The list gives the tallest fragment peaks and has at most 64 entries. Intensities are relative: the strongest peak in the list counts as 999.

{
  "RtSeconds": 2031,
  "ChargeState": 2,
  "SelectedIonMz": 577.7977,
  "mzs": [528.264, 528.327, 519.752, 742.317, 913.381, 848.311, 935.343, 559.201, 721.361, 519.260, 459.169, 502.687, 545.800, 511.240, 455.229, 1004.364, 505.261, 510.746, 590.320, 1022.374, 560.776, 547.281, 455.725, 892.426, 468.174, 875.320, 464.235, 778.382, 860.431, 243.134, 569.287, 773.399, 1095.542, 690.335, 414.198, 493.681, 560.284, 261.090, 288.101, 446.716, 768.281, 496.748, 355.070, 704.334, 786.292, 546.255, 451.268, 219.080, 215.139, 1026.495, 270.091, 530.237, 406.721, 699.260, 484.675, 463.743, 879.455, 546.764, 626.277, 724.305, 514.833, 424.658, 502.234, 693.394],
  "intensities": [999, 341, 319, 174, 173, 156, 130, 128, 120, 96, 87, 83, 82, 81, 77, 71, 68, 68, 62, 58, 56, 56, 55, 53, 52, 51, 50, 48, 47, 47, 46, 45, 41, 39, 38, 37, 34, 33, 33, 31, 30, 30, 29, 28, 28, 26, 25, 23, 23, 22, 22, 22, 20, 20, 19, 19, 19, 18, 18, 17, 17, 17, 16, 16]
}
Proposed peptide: RRFFMGNQV (0.90)
PTMs: none; Molecular formula: C51H79N17O12S; Error: -0.5 ppm; Share of listed intensity explained: 13%; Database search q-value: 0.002; Source protein: X-ray repair cross-complementing protein 5 (XRCC5, P13010); Species: Homo sapiens; Observed mass: 1153.581 Da; Order taken from the database: R1-N7
Ions assigned: b7-NH3++ 446.72, b7++ 455.23, b8-NH3++ 510.75, b8++ 519.26, precursor-NH3++ 569.29, b4-NH3+ 590.32, b5-NH3+ 721.36, b6-NH3+ 778.38, b7-NH3+ 892.43

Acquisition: The sample originates from Homo sapiens. Sample conditions: material: CD34-enriched hematopoietic progenitor cells from mobilized blood; clinical group: benign (no hematological malignancy); extract: HLA class I peptides (W6/32 immunoaffinity); method: nano-LC-MS/MS, Orbitrap Fusion Lumos, CID, positive. Prep note: protease digestion skipped. Fragmentation was carried out by CID.